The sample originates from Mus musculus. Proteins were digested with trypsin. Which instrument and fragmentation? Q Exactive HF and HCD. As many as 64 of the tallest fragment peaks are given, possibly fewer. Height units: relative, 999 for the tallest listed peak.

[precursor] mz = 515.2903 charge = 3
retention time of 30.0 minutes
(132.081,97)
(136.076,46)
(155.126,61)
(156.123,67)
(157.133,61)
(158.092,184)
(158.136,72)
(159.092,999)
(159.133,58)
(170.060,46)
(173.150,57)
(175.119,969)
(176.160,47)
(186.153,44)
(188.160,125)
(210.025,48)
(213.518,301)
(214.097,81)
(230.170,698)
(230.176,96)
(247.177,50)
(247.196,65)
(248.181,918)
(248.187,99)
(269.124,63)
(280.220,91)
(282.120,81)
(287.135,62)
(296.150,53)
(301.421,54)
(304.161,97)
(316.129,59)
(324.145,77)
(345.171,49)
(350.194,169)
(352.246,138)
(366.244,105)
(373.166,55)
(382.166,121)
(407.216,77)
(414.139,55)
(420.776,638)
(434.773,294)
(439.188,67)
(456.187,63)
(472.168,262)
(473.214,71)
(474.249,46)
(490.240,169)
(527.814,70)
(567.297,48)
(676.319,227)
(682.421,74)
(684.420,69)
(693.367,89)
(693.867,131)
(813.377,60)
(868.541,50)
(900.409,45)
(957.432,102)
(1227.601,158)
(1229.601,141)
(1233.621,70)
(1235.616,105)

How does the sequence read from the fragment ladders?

The neutral mass calculated from the precursor m/z 515.2903 and charge 3+ is 1542.849 Da.

Take water plus a proton (19.018) as the start and read the y series from the C-terminus:
y1 175.119: +156.101 = R
y2 304.161: +129.042 = E
y3 490.240: +186.079 = W
y4 676.319: +186.079 = W
y5 813.377: +137.058 = H
y6 900.409: +87.032 = S
y7 957.432: +57.023 = G
Whole peptide (MH+) minus the last y ion: 586.42 = K(+229.16) with the terminal +229.16

Result: [+229.1629]-K[+229.1629]GSHWWER, 1542.846 Da (calculated).

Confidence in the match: 0.99
Identified fragments: y(1)-NH3 (158.092); Imm-W (159.092); y(1) (175.119); cleaved tag (230.170); internal GSH (282.120); y(2)-NH3 (287.135); y(2) (304.161); b(3) 2+ (366.244); b(4) 2+ (434.773); y(3)-NH3 (473.214); y(3) (490.240); b(5) 2+ (527.814); y(4) (676.319); y(5) (813.377); b(4) (868.541); y(6) (900.409); y(7) (957.432)